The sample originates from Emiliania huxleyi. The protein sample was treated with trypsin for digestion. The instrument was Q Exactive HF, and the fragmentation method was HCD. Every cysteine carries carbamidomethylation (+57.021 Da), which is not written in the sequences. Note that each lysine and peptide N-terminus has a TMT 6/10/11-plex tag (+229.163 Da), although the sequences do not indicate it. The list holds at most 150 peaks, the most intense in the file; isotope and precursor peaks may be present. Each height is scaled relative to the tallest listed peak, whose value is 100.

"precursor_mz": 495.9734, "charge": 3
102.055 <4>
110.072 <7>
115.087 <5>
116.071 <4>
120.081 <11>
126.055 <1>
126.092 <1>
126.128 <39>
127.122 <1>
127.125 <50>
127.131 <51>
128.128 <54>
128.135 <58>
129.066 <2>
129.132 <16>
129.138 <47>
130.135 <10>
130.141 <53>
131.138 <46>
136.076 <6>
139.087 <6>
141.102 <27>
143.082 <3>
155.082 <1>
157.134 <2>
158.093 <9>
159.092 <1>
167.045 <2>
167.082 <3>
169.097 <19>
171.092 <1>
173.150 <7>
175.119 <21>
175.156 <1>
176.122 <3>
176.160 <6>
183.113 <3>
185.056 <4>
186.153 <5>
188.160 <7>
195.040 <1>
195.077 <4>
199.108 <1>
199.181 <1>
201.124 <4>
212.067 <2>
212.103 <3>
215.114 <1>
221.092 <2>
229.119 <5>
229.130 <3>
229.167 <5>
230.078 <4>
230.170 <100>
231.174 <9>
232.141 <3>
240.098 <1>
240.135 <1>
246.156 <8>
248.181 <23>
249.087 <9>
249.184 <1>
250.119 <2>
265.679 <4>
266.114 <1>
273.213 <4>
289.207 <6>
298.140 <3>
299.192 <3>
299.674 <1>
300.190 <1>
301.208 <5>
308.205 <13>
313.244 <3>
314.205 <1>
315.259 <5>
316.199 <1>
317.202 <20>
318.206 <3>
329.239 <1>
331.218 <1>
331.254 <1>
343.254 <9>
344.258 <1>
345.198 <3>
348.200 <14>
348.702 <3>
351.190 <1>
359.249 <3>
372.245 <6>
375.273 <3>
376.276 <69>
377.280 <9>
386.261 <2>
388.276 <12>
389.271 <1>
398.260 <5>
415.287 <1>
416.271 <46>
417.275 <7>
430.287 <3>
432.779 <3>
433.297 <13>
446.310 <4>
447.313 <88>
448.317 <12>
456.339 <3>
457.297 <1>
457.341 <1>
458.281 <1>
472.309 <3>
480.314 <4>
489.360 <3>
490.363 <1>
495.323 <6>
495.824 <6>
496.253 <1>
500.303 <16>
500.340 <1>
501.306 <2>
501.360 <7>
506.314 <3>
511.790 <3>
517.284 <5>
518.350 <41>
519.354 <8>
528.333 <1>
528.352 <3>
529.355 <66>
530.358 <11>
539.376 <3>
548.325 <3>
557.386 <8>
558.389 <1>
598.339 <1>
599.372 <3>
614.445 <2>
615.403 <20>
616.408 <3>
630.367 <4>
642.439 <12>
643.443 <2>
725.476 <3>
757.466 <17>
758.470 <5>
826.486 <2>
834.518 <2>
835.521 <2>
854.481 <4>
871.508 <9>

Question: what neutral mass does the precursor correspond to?
A neutral mass of 1484.898 Da follows from (m/z − 1.00728) × 3.

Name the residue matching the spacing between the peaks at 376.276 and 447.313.
The interval measures 71.037 and matches alanine (A), residue mass 71.037.

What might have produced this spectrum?
- SVLIDNPAAK: near certain

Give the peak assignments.
115.087 (AA-CO internal), 126.128 (tag reporter), 127.122 (tag reporter), 127.125 (tag reporter), 127.131 (tag reporter), 128.128 (tag reporter), 128.135 (tag reporter), 129.132 (tag reporter), 129.138 (tag reporter), 130.135 (tag reporter), 130.141 (tag reporter), 131.138 (tag reporter), 141.102 (PA-CO internal), 143.082 (AA internal), 169.097 (PA internal), 201.124 (ID-CO internal), 212.103 (NP internal), 229.119 (ID internal), 230.078 (DN internal), 230.170 (tag ion), 231.174 (tag ion 13C), 240.135 (PAA internal), 289.207 (a1+), 308.205 (y4++), 317.202 (b1+), 318.206 (b1+ 13C), 359.249 (y1-NH3+), 376.276 (y1+), 377.280 (y1+ 13C), 388.276 (a2+), 398.260 (b2-H2O+), 416.271 (b2+), 417.275 (b2+ 13C), 430.287 (y2-NH3+), 447.313 (y2+), 448.317 (y2+ 13C), 500.340 (y3-H2O+), 501.360 (a3+), 518.350 (y3+), 519.354 (y3+ 13C), 529.355 (b3+), 530.358 (b3+ 13C), 614.445 (a4+), 615.403 (y4+), 616.408 (y4+ 13C), 642.439 (b4+), 643.443 (b4+ 13C), 757.466 (b5+), 758.470 (b5+ 13C), 854.481 (b6-NH3+), 871.508 (b6+)

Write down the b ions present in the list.
b1, b2, b3, b4, b5 and b6.